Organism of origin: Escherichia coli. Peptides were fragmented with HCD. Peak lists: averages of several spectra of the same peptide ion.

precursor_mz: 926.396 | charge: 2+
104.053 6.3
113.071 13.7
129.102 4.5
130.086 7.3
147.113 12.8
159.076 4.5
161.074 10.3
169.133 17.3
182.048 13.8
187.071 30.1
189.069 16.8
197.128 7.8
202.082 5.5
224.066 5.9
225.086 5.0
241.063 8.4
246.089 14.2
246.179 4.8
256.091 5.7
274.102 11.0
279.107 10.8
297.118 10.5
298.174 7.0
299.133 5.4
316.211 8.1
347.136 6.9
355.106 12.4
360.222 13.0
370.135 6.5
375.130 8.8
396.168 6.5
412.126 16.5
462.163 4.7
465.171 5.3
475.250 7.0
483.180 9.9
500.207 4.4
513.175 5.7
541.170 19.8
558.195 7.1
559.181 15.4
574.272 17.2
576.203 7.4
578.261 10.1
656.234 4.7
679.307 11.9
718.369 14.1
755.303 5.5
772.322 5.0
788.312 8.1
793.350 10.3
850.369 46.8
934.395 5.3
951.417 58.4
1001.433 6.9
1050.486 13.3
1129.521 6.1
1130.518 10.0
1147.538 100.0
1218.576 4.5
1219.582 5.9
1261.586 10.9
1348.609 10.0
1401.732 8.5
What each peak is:
m/z 850.369: y7
m/z 189.069: b2
m/z 559.181: b6-NH3
m/z 246.089: b3
m/z 360.222: y3
m/z 147.113: y1
m/z 274.102: internal-GES
m/z 161.074: a2
m/z 375.130: b4
m/z 788.312: b8
m/z 576.203: b6
m/z 130.086: y1-NH3
m/z 558.195: b6-H2O
m/z 475.250: y4
m/z 347.136: a4
m/z 104.053: immonium M
m/z 256.091: internal-GES-H2O
m/z 246.179: y2
m/z 462.163: b5
m/z 129.102: y1-H2O
Candidates, best first:
  GMGESNP[Oxidation]VT[Propionyl]GNTC[Carbamidomethyl]DNVK (0.99)
Modified residues: oxidation on P7, propionylation on T9 and carbamidomethylation on C13 | Elemental formula: C72H118N22O31S2 | Monoisotopic mass: 1850.7775 Da | Explained intensity: 28% | From protein: Outer membrane protein A (ompA, P0A910) | Order not fixed by the main ion series: G1-M2, P7-V8, T9-G10, N11-C13